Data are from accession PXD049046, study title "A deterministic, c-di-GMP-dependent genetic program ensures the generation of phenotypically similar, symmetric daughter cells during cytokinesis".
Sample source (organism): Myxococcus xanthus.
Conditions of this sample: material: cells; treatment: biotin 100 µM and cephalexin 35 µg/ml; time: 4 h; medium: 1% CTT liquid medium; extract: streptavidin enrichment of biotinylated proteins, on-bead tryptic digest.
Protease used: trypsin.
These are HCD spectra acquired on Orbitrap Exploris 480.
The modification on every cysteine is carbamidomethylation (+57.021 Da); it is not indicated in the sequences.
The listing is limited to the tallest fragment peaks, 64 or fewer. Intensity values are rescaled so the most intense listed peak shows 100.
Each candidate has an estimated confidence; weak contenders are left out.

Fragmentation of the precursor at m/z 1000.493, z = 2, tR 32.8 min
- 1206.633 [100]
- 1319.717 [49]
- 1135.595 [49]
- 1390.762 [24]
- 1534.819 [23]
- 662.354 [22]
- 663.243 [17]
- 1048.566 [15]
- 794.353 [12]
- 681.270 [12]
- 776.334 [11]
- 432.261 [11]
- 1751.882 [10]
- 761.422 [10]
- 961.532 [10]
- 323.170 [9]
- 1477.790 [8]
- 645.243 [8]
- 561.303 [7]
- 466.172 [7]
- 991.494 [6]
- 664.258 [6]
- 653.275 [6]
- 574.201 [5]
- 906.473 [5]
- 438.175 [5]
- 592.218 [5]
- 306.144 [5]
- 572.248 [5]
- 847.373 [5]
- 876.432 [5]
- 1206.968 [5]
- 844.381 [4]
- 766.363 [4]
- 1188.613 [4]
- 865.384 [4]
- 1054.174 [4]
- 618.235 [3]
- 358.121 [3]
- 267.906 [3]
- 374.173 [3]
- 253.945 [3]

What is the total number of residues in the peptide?
19 residues long.

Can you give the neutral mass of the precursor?
Using (m/z − 1.00728) × 2, the mass is 1998.971 Da.

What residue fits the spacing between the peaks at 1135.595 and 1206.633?
Difference 71.038, in line with alanine (A) (residue mass 71.037).

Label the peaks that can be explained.
1206.633  y11
1319.717  y12
1135.595  y10
1390.762  y13
1534.819  y15
662.354  y5
663.243  b7-18
1048.566  y9
794.353  b8
681.270  b7
776.334  b8-18
432.261  y3
1751.882  y17
761.422  y6
961.532  y8
1477.790  y14
561.303  y4
466.172  b4
991.494  precursor-18^2
653.275  a7
592.218  b6-18
306.144  b3
847.373  b9-18
876.432  y17^2
1188.613  y11-18
865.384  b9

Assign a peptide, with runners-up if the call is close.
TFGCGSAIASSSLVTEWVK
ID confidence: 0.99

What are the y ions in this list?
y3, y4, y5, y6, y8, y9, y10, y11, y12, y13, y14, y15 and y17.

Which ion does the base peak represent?
Ion y11 is the peak at m/z 1206.633: the last 11 residues (ASSSLVTEWVK), charge 1+.

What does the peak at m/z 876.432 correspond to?
m/z 876.432 is identified as y17^2, representing the last 17 residues (GCGSAIASSSLVTEWVK), charge 2+.